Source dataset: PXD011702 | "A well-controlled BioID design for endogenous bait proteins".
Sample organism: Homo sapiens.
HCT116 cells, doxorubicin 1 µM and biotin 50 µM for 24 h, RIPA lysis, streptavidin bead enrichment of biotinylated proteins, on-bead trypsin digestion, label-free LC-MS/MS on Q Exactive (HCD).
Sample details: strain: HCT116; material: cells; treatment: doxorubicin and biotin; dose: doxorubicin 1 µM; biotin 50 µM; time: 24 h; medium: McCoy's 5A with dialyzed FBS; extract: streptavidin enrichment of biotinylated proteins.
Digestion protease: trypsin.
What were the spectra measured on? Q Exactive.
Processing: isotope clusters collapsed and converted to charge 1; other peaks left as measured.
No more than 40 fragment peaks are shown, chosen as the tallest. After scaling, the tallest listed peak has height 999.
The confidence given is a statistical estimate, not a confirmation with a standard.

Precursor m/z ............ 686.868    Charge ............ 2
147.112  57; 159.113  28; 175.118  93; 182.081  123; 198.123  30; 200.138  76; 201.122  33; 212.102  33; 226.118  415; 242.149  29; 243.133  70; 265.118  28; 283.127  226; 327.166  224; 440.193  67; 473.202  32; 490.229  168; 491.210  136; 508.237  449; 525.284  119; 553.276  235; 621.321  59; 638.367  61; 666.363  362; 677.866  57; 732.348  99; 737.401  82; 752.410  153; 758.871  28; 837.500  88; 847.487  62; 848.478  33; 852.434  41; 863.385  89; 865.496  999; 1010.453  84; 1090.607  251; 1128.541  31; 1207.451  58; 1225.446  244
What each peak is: y1 182.081, y2 283.127, y4 508.237, y5 621.321, b2 200.138, b8 752.410, b9 865.496, b11 1090.607, y2-18 265.118, y4-18 490.229, y4-17 491.210, b9-18 847.487, a9 837.500, parent-18^2 677.866, internal PQ-28 198.123, internal PGG 212.102, internal PQ 226.118, internal PQT 327.166, internal PGGPM 440.193, internal PGGPML 553.276
Assignment: KAPGGPMLLPQTY, probable, 90%
Mods: none; Chemical formula: C63H101N15O17S; Backbone bonds with an ion: 5 of 12; Species: Homo sapiens; Neutral mass: 1371.721 Da